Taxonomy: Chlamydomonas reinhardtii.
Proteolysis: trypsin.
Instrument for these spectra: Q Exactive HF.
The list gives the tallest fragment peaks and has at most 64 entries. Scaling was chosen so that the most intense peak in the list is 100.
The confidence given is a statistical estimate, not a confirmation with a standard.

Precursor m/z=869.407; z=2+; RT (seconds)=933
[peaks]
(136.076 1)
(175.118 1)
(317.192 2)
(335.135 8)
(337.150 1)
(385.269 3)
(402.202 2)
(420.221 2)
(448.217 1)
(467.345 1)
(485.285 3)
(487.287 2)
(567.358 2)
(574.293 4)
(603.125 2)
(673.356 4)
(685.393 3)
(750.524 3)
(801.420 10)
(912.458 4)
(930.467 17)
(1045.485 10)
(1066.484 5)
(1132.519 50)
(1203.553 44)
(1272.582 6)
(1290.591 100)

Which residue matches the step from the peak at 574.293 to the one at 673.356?
Delta = 99.063; match: valine (V) (residue mass 99.068).

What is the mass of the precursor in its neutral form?
Computed: 1736.799 Da. Method: (m/z − 1.00728) × 2.

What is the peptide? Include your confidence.
YGNLSASDEQVQEAAR [near certain]

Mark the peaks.
1290.591 = y12, 1132.519 = y10, 1203.553 = y11, 930.467 = y8, 1045.485 = y9, 801.420 = y7, 335.135 = b3, 1272.582 = y12-H2O, 673.356 = y6, 574.293 = y5, 912.458 = y8-H2O, 420.221 = a4, 317.192 = y3, 175.118 = y1, 448.217 = b4, 136.076 = imm(Y)

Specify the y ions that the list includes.
y1, y3, y5, y6, y7, y8, y9, y10, y11 and y12.

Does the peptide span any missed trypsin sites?
No site was missed.